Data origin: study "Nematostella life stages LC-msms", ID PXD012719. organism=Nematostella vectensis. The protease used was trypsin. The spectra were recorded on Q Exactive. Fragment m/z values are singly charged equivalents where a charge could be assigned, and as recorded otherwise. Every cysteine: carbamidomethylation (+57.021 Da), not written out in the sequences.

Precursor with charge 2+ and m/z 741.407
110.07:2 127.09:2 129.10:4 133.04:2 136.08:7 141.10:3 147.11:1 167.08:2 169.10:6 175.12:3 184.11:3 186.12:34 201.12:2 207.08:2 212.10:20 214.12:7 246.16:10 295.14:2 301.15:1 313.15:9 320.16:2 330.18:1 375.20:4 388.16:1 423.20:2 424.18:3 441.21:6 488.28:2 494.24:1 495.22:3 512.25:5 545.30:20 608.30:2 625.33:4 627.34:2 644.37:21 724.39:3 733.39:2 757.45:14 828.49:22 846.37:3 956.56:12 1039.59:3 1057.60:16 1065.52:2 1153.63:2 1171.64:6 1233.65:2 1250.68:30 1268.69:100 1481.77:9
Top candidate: NVPNTQAIVGLEAR
Posterior probability: 99%
Other candidates: n/a
Monoisotopic mass: 1480.7998 Da; Backbone bonds with an ion: 12 of 13; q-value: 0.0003; Protein match: Adenine phosphoribosyltransferase (NEMVEDRAFT_v1g193324, A7STC7); Residues: 62-75; Neutral mass: 1480.799 Da
Fragment matches:
175.12 → y1
184.11 → PN-CO internal
186.12 → a2
212.10 → PN internal
214.12 → b2
246.16 → y2
295.14 → PNT-H2O internal
301.15 → TQA internal
313.15 → PNT internal
375.20 → y3
441.21 → PNTQ internal
488.28 → y4
512.25 → PNTQA internal
545.30 → y5
625.33 → PNTQAI internal
644.37 → y6
757.45 → y7
828.49 → y8
956.56 → y9
1039.59 → y10-H2O
1057.60 → y10
1153.63 → y11-H2O
1171.64 → y11
1250.68 → y12-H2O
1268.69 → y12